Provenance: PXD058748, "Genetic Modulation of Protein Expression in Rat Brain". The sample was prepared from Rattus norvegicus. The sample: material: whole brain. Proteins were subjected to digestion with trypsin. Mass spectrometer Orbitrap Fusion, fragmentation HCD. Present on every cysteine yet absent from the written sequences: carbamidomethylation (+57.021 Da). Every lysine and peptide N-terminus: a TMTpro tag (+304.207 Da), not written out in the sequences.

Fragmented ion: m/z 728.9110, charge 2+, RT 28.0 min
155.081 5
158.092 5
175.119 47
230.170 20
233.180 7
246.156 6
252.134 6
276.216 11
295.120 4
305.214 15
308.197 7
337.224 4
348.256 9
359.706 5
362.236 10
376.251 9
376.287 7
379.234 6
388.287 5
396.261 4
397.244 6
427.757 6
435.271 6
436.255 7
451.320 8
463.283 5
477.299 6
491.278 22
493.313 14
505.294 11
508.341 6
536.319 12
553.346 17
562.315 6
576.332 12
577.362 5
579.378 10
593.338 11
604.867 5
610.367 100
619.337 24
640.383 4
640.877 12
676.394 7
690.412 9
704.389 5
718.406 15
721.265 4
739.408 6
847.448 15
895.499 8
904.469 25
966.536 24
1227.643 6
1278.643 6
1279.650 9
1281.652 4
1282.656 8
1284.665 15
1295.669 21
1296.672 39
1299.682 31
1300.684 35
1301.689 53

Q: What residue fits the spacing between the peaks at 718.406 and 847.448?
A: The separation is 129.042, consistent with glutamate (E) at residue mass 129.043.

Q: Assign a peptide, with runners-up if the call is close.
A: GEAGVEGPPLAR (prob. 99%)

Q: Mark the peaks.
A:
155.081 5 GP internal
158.092 5 y1-NH3
175.119 47 y1
230.170 20 unassigned
233.180 7 unassigned
246.156 6 y2
252.134 6 GPP internal
276.216 11 unassigned
295.120 4 unassigned
305.214 15 whole tag
308.197 7 PPL internal
337.224 4 unassigned
348.256 9 unassigned
359.706 5 unassigned
362.236 10 b1
376.251 9 unassigned
376.287 7 unassigned
379.234 6 PPLA internal
388.287 5 unassigned
396.261 4 unassigned
397.244 6 unassigned
427.757 6 unassigned
435.271 6 unassigned
436.255 7 unassigned
451.320 8 unassigned
463.283 5 a2
477.299 6 unassigned
491.278 22 b2
493.313 14 unassigned
505.294 11 unassigned
508.341 6 unassigned
536.319 12 y5-NH3
553.346 17 y5
562.315 6 b3
576.332 12 unassigned
577.362 5 unassigned
579.378 10 unassigned
593.338 11 y6-NH3
604.867 5 unassigned
610.367 100 y6
619.337 24 b4
640.383 4 unassigned
640.877 12 unassigned
676.394 7 unassigned
690.412 9 a5
704.389 5 unassigned
718.406 15 b5
721.265 4 unassigned
739.408 6 y7
847.448 15 b6
895.499 8 y9
904.469 25 b7
966.536 24 y10
1227.643 6 unassigned
1278.643 6 unassigned
1279.650 9 unassigned
1281.652 4 unassigned
1282.656 8 unassigned
1284.665 15 unassigned
1295.669 21 unassigned
1296.672 39 unassigned
1299.682 31 unassigned
1300.684 35 unassigned
1301.689 53 unassigned

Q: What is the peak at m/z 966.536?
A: Peak m/z 966.536 -> y10: the last 10 residues (AGVEGPPLAR), charge 1+.

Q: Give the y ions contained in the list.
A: y1, y2, y5, y6, y7, y9 and y10.

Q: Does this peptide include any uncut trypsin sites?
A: No, none.